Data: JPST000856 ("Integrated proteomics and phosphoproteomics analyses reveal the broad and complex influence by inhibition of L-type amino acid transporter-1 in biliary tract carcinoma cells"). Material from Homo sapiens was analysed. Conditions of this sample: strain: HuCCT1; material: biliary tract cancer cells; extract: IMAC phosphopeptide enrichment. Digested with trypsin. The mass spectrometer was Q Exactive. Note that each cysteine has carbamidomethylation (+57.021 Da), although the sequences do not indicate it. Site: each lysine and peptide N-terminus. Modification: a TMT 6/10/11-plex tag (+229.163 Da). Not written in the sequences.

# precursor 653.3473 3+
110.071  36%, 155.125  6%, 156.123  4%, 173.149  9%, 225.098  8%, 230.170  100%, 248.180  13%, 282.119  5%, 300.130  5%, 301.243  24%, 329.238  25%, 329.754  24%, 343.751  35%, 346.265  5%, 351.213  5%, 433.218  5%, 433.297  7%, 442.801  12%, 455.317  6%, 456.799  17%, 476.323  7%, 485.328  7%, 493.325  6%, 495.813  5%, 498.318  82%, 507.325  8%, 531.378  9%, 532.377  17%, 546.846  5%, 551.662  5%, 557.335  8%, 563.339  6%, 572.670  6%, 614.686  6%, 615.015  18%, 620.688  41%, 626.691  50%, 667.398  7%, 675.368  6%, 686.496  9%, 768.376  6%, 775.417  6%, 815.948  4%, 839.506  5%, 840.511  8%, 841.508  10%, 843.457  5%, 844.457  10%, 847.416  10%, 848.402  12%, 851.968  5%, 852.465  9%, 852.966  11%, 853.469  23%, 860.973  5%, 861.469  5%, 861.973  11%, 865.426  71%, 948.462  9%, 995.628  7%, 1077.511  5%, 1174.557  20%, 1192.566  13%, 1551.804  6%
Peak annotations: imm. H (110.071); int. SH (225.098); intact tag (230.170); y3-H2O (282.119); y3 (300.130); a1 (301.243); b1 (329.238); b2++ (343.751); int. PPR (351.213); y8++ (433.218); int. KP (455.317); b4++ (456.799); b5-H3PO4++ (498.318); b6-H3PO4++ (546.846); p-H3PO4+++ (620.688); b2 (686.496); y7 (768.376); y8-H2O (847.416); y8-NH3 (848.402); y8 (865.426); y9-H3PO4 (948.462); b5-H3PO4 (995.628); y10-H3PO4 (1077.511); y11-H3PO4 (1174.557)
Proposed sequence: VKPET(ph)PPRQSHSG
Confidence in the match: confident
Mods: phosphorylation on T5 | Monoisotopic mass: 1957.0188 Da | Precursor mass error: +0.6 ppm | Protein match: Serine/arginine repetitive matrix protein 2 (SRRM2, Q9UQ35) | Observed mass: 1957.020 Da